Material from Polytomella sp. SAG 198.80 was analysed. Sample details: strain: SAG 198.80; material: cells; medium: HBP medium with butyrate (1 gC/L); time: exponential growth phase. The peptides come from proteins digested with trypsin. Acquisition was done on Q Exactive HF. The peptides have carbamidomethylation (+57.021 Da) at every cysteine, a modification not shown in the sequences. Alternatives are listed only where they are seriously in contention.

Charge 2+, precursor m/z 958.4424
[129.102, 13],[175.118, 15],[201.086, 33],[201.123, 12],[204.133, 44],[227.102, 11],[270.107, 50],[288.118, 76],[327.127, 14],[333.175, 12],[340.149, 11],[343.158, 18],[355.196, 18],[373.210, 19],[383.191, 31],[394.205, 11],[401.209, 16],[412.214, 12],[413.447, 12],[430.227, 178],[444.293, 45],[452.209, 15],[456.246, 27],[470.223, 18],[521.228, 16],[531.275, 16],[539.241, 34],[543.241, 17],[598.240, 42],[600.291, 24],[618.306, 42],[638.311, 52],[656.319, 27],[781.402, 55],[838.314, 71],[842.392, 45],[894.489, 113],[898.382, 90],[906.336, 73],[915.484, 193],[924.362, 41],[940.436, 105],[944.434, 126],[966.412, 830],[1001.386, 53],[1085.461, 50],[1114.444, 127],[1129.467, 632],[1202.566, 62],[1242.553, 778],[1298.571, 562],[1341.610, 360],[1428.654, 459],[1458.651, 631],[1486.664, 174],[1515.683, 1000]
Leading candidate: AESISSVLYPNDSTPEGK plus a sodium ion in place of a proton (+21.982 Da), site not determined
Probability: 90%
Alternative assignments: n/a
Measured neutral mass: 1914.870 Da
Assignments:
y1-H2O	129.102
b2	201.086
int(SI)	201.123
y2	204.133
int(PE)	227.102
b3-H2O	270.107
b3	288.118
y3	333.175
b4-H2O	383.191
y4-H2O	412.214
y4	430.227
b5-H2O	470.223
y5	531.275
y6-H2O	600.291
y6	618.306
b7-H2O	656.319
y9	966.412
y10	1129.467
y11	1242.553
b12	1298.571
y12	1341.610
y13	1428.654
b14	1486.664
y14	1515.683